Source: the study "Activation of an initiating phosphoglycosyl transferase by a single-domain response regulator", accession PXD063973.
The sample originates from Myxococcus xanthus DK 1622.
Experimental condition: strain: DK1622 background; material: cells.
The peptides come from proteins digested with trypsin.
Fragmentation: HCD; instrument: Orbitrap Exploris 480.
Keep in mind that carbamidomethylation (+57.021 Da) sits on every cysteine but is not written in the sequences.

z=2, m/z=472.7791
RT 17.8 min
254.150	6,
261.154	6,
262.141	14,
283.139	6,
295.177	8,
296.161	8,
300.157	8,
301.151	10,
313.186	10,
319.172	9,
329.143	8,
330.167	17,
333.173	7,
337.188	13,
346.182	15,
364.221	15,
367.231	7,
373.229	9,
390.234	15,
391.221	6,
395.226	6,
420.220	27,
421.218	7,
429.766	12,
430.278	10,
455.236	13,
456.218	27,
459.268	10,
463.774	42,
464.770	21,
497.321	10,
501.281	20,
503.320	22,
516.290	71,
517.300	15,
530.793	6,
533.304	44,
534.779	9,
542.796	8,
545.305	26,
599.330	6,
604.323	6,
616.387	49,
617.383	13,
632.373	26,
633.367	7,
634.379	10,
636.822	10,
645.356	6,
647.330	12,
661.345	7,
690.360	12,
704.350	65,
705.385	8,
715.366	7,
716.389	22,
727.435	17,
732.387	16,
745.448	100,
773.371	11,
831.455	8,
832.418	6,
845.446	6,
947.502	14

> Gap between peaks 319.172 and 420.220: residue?
Subtraction gives 101.048, which matches the residue mass of threonine (T) (101.048).

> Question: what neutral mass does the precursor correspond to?
943.544 Da [(m/z − 1.00728) × 2].

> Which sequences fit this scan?
QALVLTGSR (prob. 99%)

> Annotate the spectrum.
b3-H2O 295.177, b3-NH3 296.161, b3 313.186, y3 319.172, y7^2+ 373.229, b4-NH3 395.226, y4 420.220, prec-H2O^2+ 463.774, y5 533.304, y6 632.373

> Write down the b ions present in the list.
b3.

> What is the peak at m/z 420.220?
The annotation at m/z 420.220 is y4, which stands for the last 4 residues (TGSR), charge 1+.

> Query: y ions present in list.
y3, y4, y5, y6 and y7.